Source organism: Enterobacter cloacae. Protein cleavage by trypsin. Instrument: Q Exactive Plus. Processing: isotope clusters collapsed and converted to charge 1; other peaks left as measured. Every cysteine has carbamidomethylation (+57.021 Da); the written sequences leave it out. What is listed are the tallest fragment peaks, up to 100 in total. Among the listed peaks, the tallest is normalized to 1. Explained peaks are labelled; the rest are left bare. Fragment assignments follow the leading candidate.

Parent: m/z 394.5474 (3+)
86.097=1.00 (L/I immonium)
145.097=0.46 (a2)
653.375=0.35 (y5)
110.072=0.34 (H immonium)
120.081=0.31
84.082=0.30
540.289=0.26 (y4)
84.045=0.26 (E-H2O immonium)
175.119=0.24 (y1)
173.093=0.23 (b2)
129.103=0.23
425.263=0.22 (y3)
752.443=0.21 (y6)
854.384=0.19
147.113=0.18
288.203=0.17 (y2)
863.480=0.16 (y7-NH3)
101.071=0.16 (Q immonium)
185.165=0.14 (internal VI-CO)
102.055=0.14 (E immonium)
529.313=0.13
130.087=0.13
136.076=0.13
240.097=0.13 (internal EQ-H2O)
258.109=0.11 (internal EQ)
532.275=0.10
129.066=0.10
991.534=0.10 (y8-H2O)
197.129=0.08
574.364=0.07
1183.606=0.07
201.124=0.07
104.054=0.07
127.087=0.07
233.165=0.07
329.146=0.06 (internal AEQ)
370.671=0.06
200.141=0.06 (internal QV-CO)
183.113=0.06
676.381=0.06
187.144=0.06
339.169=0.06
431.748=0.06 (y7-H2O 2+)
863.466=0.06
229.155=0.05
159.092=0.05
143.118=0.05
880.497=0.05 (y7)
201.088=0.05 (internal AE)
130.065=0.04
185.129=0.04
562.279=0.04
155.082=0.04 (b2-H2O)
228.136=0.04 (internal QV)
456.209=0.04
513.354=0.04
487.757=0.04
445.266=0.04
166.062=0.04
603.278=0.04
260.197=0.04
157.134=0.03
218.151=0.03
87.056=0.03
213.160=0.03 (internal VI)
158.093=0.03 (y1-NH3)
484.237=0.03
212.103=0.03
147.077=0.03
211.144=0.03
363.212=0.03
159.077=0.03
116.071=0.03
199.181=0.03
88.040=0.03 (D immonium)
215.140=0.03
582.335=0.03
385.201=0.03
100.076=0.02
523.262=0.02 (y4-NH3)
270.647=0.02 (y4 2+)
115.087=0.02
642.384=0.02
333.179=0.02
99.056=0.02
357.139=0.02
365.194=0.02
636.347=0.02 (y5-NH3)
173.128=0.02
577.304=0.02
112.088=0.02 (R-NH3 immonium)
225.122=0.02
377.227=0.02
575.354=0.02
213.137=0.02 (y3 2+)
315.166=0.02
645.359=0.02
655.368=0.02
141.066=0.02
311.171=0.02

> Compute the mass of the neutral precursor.
Mass (neutral) 1180.620 Da, computed as (m/z − 1.00728) × 3.

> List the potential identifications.
TAEQVIDHLR
Assignment confidence: 0.99

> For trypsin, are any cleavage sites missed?
No.

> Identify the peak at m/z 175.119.
It is y1 at m/z 175.119: the last residue (R), charge 1+.

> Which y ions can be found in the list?
y1, y2, y3, y4, y5, y6 and y7.